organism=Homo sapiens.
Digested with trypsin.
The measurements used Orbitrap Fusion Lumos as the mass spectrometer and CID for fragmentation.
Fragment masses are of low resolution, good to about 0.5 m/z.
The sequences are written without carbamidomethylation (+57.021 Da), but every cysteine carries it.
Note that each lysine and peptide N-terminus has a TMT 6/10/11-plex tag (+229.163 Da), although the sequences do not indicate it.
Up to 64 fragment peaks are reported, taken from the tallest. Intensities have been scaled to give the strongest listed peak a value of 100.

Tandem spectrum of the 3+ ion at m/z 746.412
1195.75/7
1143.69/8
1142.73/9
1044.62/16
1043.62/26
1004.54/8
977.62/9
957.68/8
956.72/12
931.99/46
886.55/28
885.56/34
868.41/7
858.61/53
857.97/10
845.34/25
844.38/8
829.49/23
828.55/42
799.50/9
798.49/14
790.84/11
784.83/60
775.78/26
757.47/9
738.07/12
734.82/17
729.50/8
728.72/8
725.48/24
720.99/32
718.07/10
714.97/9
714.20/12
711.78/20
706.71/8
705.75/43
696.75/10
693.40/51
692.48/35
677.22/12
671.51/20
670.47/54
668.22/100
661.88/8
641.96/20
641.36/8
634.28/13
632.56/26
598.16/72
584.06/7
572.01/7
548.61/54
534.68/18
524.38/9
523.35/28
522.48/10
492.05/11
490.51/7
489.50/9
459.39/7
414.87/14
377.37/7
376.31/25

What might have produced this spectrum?
#1 GAHVYAPGIVSASQFM(ox)K (99%)

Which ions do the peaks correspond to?
376.31	y1
377.37	y1+i
414.87	b6²⁺
492.05	b8²⁺
522.48	y7²⁺
523.35	y2
524.38	y2+i
548.61	b9²⁺
572.01	y8²⁺
598.16	b10²⁺
632.56	b11-H2O²⁺
641.36	b11²⁺
670.47	y3
671.51	y3+i
677.22	b12²⁺
705.75	y11²⁺
729.50	a5
757.47	b5
784.83	b14²⁺
798.49	y4
799.50	y4+i
828.55	b6
829.49	b6+i
857.97	b15²⁺
885.56	y5
956.72	y6
957.68	y6+i
1043.62	y7
1044.62	y7+i
1142.73	y8
1143.69	y8+i